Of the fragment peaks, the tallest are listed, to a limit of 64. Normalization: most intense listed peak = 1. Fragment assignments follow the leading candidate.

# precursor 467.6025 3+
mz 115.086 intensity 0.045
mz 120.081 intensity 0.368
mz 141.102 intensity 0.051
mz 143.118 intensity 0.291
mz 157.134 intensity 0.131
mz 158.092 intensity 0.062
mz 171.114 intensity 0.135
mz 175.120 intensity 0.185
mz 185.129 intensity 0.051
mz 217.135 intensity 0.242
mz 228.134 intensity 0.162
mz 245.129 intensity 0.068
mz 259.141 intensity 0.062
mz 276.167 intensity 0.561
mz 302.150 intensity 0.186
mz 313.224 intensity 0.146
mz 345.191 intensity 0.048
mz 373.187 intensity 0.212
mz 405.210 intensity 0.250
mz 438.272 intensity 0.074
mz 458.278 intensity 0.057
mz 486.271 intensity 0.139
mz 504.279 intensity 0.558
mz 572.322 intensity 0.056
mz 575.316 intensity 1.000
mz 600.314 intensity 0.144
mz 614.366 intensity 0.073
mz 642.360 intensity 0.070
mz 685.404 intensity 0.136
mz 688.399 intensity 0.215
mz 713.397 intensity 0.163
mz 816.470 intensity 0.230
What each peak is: {"175.120": "y1", "276.167": "y2", "405.210": "y3", "504.279": "y4", "575.316": "y5", "688.399": "y6", "171.114": "b2", "228.134": "b3", "438.272": "b5", "642.360": "b7", "713.397": "b8", "158.092": "y1-NH3", "259.141": "y2-NH3", "486.271": "y4-H2O", "143.118": "a2", "614.366": "a7", "685.404": "a8", "157.134": "internal-AI-CO", "185.129": "internal-AI", "217.135": "internal-PF-CO", "245.129": "internal-PF", "302.150": "internal-PFG", "373.187": "internal-PFGA", "120.081": "F immonium"}
Best match: LGGIPFGAIAVETR (0.99)
Modifications: none
Bond coverage: 10 of 13
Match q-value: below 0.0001
Neutral mass: 1399.786 Da

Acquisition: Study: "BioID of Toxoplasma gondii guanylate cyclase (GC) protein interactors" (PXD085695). Taxon: Toxoplasma gondii RH. Sample conditions: strain: RH; material: tachyzoites (purified from human foreskin fibroblasts); treatment: biotin 160 µM; time: 18 h; medium: D10 medium on human foreskin fibroblasts; extract: streptavidin pull-down of biotinylated proteins, on-bead trypsin digest. Digestion protease: trypsin. MS instrument: Q Exactive.